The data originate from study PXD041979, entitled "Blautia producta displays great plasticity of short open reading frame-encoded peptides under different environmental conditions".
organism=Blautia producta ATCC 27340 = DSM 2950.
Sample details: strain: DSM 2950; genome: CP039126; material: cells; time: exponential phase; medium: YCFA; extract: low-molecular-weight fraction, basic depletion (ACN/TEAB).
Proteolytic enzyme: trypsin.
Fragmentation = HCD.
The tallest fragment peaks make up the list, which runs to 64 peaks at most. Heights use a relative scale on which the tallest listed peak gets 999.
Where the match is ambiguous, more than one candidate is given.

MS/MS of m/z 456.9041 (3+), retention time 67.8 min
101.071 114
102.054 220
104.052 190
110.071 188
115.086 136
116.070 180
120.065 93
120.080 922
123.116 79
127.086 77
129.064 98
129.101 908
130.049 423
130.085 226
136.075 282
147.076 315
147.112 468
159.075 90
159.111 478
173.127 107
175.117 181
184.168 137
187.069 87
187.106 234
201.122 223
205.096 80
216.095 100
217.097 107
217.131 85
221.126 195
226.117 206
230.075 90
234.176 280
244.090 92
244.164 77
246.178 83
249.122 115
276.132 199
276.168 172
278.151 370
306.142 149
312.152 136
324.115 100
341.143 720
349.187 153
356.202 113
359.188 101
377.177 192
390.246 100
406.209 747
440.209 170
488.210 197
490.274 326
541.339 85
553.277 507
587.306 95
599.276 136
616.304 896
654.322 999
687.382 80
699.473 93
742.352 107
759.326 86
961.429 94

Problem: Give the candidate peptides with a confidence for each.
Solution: KFPQDVTFGAMK
Match probability: 99%

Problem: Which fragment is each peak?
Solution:
y1: 147.112
y2: 278.151
y3: 349.187
y4: 406.209
y5: 553.277
y6: 654.322
b2: 276.168
b5: 616.304
y1-H2O: 129.101
y1-NH3: 130.085
b5-NH3: 599.276
int FGA: 276.132
int TFG: 306.142
int PQD: 341.143
int TFGA: 377.177
int PQDV: 440.209
int FPQD: 488.210
immonium Q: 101.071
immonium M: 104.052
immonium F: 120.080

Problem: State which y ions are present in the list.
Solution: y1, y2, y3, y4, y5 and y6.